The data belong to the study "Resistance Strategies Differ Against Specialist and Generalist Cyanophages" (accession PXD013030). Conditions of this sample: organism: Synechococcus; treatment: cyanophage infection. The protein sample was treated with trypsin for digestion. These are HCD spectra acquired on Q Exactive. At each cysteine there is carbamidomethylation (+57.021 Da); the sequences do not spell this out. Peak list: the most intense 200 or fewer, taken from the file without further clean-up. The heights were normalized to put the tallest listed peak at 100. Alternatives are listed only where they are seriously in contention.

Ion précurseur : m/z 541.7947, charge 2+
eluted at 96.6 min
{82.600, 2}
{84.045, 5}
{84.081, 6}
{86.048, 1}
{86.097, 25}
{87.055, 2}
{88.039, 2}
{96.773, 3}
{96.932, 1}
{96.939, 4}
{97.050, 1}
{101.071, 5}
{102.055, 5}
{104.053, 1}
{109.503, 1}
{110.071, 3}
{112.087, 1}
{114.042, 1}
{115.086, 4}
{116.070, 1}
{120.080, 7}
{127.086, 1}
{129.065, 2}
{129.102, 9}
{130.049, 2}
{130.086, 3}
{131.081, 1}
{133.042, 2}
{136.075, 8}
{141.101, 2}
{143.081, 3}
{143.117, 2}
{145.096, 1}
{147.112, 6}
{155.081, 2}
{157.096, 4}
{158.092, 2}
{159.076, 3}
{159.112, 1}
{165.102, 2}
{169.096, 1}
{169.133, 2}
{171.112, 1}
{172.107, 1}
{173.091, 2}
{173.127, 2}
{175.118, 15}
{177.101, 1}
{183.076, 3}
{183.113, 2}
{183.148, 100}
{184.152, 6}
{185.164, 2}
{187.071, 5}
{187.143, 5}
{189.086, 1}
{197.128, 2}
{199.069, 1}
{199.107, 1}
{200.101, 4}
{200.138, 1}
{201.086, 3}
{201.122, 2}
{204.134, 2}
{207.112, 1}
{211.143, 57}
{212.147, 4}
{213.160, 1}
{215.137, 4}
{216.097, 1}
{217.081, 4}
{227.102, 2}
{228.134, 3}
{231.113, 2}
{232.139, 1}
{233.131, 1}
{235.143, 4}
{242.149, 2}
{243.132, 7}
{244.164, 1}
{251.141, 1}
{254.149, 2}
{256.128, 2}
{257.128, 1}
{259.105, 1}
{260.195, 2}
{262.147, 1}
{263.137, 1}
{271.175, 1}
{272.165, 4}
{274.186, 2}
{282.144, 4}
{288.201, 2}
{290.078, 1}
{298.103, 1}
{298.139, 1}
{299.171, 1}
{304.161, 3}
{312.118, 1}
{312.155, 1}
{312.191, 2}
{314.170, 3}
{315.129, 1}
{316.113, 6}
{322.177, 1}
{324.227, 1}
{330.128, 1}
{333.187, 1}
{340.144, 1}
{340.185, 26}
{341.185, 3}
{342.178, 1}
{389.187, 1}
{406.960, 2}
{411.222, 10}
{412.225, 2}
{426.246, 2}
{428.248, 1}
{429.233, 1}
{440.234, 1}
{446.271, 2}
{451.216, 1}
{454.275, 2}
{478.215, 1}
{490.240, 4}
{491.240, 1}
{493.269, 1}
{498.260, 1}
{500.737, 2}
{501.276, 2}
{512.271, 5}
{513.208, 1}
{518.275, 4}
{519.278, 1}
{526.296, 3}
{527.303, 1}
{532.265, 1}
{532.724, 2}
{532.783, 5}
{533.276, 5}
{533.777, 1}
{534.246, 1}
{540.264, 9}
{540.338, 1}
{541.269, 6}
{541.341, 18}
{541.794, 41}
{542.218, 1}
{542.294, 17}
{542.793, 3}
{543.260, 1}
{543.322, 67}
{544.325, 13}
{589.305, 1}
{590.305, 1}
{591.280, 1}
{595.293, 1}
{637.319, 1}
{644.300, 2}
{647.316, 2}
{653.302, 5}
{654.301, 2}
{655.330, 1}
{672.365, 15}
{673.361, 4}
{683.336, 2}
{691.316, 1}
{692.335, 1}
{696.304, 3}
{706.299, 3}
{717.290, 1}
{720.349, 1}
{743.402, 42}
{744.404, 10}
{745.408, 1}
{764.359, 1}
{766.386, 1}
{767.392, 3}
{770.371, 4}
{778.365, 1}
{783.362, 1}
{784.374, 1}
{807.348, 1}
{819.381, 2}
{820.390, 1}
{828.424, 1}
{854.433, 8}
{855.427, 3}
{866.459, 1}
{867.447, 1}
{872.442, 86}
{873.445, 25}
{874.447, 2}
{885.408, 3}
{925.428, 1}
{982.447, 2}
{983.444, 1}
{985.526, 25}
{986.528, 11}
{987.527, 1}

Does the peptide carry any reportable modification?
Negative.

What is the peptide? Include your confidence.
PLEAEPGTIR (0.99)

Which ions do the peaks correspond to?
175.12 = y1, 288.20 = y2, 446.27 = y4, 272.17 = y5 2+, 672.37 = y6, 743.40 = y7, 872.44 = y8, 985.53 = y9, 493.27 = y9 2+, 211.14 = b2, 340.19 = b3, 411.22 = b4, 637.32 = b6, 158.09 = y1-NH3, 271.18 = y2-NH3, 526.30 = y5-NH3, 854.43 = y8-H2O, 322.18 = b3-H2O, 183.15 = a2, 312.19 = a3, 532.78 = precursor-H2O 2+, 533.28 = precursor-NH3 2+, 541.79 = precursor 2+, 127.09 = internal-PG-CO, 131.08 = internal-GT-CO, 155.08 = internal-PG, 159.08 = internal-GT, 173.09 = internal-EA-CO, 183.08 = internal-EA-H2O, 187.14 = internal-TI-CO, 197.13 = internal-TI-H2O, 199.11 = internal-EP-CO, 201.09 = internal-EA, 215.14 = internal-TI, 227.10 = internal-EP, 243.13 = internal-LE, 256.13 = internal-PGT, 298.14 = internal-AEP, 312.12 = internal-EAE-H2O, 314.17 = internal-LEA, 330.13 = internal-EAE, 84.05 = Imm-E-H2O, 86.10 = Imm-L/I, 102.06 = Imm-E, 112.09 = Imm-R-NH3, 184.15 = a2 isotope, 212.15 = b2 isotope, 257.13 = internal-PGT isotope, 341.19 = b3 isotope, 412.23 = b4 isotope, 527.30 = y5-NH3 isotope, 533.78 = precursor-NH3 2+ isotope, 542.29 = precursor 2+ isotope, 542.79 = precursor 2+ 2nd isotope, 744.40 = y7 isotope, 745.41 = y7 2nd isotope, 873.45 = y8 isotope, 874.45 = y8 2nd isotope, 986.53 = y9 isotope, 987.53 = y9 2nd isotope

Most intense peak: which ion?
The peak at m/z 183.148 belongs to a2, i.e. the first 2 residues (PL), charge 1+, minus CO.

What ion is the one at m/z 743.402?
Assignment for m/z 743.402: y7, i.e. the last 7 residues (AEPGTIR), charge 1+.